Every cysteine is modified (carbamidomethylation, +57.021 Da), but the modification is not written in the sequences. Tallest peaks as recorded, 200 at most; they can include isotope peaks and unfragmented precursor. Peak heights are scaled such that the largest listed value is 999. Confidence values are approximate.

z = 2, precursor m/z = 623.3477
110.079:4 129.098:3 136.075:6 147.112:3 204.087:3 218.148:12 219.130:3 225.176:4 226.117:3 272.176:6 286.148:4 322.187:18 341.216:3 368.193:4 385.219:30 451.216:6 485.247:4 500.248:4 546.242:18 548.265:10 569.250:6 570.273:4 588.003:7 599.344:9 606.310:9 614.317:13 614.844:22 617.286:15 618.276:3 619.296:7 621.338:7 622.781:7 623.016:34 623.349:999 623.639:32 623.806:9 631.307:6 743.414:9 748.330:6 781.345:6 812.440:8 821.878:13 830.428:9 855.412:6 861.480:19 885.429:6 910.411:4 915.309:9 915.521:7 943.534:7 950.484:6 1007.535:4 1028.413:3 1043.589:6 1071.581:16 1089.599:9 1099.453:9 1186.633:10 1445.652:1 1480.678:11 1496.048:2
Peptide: RLDTISGSLQR (0.99)
Modifications: none | Formula: C51H92N18O18 | Calculated mass: 1244.6837 Da | Error: -2.3 ppm | Share of listed intensity explained: 75%
What each peak is: [(286.148, "y2-NH3"), (368.193, "b3-NH3"), (385.219, "b3"), (599.344, "b5"), (614.844, "prec-NH3++"), (623.349, "prec++"), (743.414, "b7"), (812.440, "b8-H2O"), (830.428, "b8"), (861.480, "y8"), (943.534, "b9"), (1043.589, "a10"), (1071.581, "b10"), (1089.599, "y10")]

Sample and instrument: Cleaved with trypsin. Acquired on TripleTOF 5600.